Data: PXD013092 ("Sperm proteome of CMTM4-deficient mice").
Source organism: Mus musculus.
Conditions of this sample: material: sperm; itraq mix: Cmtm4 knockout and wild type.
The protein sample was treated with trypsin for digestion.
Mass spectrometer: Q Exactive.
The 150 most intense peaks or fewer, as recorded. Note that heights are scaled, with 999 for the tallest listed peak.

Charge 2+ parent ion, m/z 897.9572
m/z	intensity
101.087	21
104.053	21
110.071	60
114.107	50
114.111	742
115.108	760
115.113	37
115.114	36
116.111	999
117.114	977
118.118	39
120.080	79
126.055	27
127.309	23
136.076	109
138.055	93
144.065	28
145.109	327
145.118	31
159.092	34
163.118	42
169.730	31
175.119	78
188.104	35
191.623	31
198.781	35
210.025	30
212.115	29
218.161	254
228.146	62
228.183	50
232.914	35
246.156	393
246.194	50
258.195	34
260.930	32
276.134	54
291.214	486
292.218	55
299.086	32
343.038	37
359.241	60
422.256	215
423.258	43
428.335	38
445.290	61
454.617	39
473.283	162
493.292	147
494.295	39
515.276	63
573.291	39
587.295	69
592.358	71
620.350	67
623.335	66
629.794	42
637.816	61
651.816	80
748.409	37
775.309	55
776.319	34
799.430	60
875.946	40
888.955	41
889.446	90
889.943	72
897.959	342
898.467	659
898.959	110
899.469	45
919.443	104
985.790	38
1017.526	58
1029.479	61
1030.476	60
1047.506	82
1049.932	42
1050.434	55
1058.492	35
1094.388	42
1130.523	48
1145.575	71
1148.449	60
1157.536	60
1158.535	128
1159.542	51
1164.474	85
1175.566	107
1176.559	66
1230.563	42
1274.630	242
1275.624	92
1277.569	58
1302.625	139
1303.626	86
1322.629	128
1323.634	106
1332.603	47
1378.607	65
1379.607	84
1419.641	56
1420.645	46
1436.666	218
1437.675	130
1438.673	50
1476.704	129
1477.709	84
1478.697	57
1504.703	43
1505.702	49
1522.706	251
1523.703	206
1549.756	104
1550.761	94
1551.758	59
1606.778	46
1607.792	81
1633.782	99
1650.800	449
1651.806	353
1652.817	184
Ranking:
1. [iTRAQ4plex]-TINFQQFQEAMK[iTRAQ4plex] with a sodium ion in place of a proton (+21.982 Da); the site is not settled	0.90
From protein: Tubulin polymerization-promoting protein family member 2 (Tppp2, Q0P5Y3)
Peak annotations: 116.111 = reporter ion, 117.114 = reporter ion, 115.108 = reporter ion, 114.111 = reporter ion, 898.467 = p^2 isotope, 291.214 = y1, 246.156 = b1, 897.959 = p^2, 145.109 = whole tag, 218.161 = a1, 1274.630 = a9, 1436.666 = y10, 422.256 = y2, 473.283 = b3, 493.292 = y3, 1302.625 = b9, 1437.675 = y10 isotope, 1476.704 = a11, 1158.535 = y8-NH3, 1322.629 = y9, 1175.566 = y8, 1323.634 = y9 isotope, 919.443 = y6, 1549.756 = y11, 1550.761 = y11 isotope, 1275.624 = a9 isotope, 889.446 = p-NH3^2, 1303.626 = b9 isotope, 1477.709 = a11 isotope, 1047.506 = y7, 120.080 = immonium F, 889.943 = p-NH3^2 isotope, 592.358 = a4, 620.350 = b4, 1029.479 = y7-H2O, 445.290 = a3, 1157.536 = y8-H2O, 359.241 = b2, 1030.476 = y7-H2O isotope, 1551.758 = y11 2nd isotope, 1419.641 = y10-NH3, 292.218 = y1 isotope, 276.134 = internal FQ, 1159.542 = y8-NH3 isotope, 114.107 = reporter ion, 1438.673 = y10 2nd isotope, 1505.702 = b11 isotope, 1420.645 = y10-NH3 isotope, 423.258 = y2 isotope, 1504.703 = b11, 888.955 = p-H2O^2, 494.295 = y3 isotope, 118.118 = reporter ion isotope, 748.409 = b5, 115.113 = reporter ion, 115.114 = reporter ion, 104.053 = immonium M